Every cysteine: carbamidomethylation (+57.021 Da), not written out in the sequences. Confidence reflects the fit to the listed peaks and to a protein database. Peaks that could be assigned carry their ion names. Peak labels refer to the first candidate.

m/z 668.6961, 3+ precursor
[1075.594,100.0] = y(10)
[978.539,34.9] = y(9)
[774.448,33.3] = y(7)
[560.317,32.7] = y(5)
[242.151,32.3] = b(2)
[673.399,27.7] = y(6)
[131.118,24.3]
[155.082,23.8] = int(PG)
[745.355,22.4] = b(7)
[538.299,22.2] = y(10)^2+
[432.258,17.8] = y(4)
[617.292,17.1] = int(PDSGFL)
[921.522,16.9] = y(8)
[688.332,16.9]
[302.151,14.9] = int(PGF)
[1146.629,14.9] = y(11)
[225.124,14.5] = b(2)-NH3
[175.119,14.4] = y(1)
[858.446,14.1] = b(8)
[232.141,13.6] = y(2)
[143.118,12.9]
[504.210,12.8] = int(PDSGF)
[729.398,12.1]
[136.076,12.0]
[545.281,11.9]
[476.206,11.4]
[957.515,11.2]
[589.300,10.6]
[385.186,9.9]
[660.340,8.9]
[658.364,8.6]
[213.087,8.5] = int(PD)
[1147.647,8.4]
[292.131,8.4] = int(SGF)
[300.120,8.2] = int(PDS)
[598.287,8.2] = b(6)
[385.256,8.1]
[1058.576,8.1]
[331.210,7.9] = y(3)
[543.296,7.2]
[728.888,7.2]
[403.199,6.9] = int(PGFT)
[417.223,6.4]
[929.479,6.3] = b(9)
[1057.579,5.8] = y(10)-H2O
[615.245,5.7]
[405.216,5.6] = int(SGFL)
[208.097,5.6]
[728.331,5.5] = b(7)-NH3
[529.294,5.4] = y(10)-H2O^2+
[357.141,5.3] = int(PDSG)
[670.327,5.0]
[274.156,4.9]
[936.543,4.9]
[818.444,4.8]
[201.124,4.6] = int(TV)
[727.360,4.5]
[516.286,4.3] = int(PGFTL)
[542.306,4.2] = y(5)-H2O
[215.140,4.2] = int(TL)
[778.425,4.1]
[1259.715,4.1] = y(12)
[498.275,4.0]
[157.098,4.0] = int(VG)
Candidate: LQPDSGFLAPGFTLQTVGR (high, 99%)
Modified residues: none
Elemental formula: C91H142N24O27
Calculated mass: 2003.0476 Da
Precursor mass error: +9.4 ppm
Explained intensity: 71%
Backbone bonds with an ion: 14 of 18
Source protein: A disintegrin and metalloproteinase with thrombospondin motifs 1 (Adamts1, P97857)
Species: Mus musculus
Residues whose order the peaks leave open: L1-Q2, P3-G6

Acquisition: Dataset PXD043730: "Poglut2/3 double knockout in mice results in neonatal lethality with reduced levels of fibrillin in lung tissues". Material from Mus musculus was analysed. The study tests how loss of POGLUT2/3-mediated O-glucosylation affects fibrillins and other extracellular matrix proteins in mice. Primary fibroblasts from Poglut2/3 double knockout and wild-type mice were cultured, and conditioned medium and deposited extracellular matrix were analysed by glycoproteomics and label-free proteomics. The protein sample was treated with trypsin for digestion. Instrument = Q Exactive; fragmentation = HCD.